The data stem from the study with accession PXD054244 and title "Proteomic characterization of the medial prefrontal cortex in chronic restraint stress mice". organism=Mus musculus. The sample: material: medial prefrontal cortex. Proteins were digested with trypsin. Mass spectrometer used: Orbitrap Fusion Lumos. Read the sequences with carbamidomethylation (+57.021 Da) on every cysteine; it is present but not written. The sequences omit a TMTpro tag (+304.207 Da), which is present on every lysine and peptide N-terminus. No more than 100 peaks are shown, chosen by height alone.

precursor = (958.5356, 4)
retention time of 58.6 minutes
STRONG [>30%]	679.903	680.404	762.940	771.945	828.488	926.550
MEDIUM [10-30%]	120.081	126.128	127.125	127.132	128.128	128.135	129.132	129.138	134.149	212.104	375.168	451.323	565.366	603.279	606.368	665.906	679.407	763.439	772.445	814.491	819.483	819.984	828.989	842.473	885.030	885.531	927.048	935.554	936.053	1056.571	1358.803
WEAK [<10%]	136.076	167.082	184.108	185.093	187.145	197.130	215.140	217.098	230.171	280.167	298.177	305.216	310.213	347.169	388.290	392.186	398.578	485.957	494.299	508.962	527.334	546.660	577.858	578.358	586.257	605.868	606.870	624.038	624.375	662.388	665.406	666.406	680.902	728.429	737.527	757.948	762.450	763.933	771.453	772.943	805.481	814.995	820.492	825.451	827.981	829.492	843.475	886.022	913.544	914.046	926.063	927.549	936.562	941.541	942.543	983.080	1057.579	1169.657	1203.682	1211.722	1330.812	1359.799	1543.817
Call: KSQTTGFPSLITIFSAPNYLDVYNNK
Confidence: 99%
Molecular formula: C158[13C]21H279N35[15N]6O50 | Error: +1.5 ppm | Explained intensity: 88% | Cleavages seen: 18 of 25 | Stretches of unproven order: S2-T4, I13-A16, P17-Y19
Peaks accounted for:
immonium F	120.081
reporter ion	126.128
reporter ion	127.125
reporter ion	127.132
reporter ion	128.128
reporter ion	128.135
reporter ion	129.132
reporter ion	129.138
reporter ion	134.149
immonium Y	136.076
internal PS-H2O	167.082
internal PN-CO	184.108
internal PS	185.093
internal IT-CO	187.145
internal IT-H2O	197.130
internal PN	212.104
internal IT	215.140
internal PSL-H2O	280.167
internal PSL	298.177
tag ion	305.216
internal PNY	375.168
internal YLD	392.186
y(1)	451.323
b(4) 2+	527.334
y(2)	565.366
b(5) 2+	577.858
b(5) 2+ 13C	578.358
internal PNYLD	603.279
b(6) 2+	606.368
b(6) 2+ 13C	606.870
y(3)-NH3	662.388
y(3)	679.407
b(7) 2+	679.903
b(7) 2+ 13C	680.404
b(7) 2+ 13C2	680.902
b(8) 2+	728.429
b(1)	737.527
b(9)-H2O 2+	762.940
b(9)-H2O 2+ 13C	763.439
b(9) 2+	771.945
b(9) 2+ 13C	772.445
b(9) 2+ 13C2	772.943
b(10)-H2O 2+	819.483
b(10)-H2O 2+ 13C	819.984
b(10)-H2O 2+ 13C2	820.492
y(4)-NH3	825.451
b(10) 2+	828.488
b(10) 2+ 13C	828.989
b(10) 2+ 13C2	829.492
y(4)	842.473
y(4) 13C	843.475
b(11) 2+	885.030
b(11) 2+ 13C	885.531
b(12)-H2O 2+	926.550
b(12)-H2O 2+ 13C	927.048
b(12)-H2O 2+ 13C2	927.549
b(12) 2+	935.554
b(12) 2+ 13C	936.053
b(12) 2+ 13C2	936.562
y(5)	941.541
y(5) 13C	942.543
y(6)	1056.571
y(6) 13C	1057.579
y(7)	1169.657
b(6)	1211.722
a(7)	1330.812
b(7)	1358.803
b(7) 13C	1359.799
y(10)	1543.817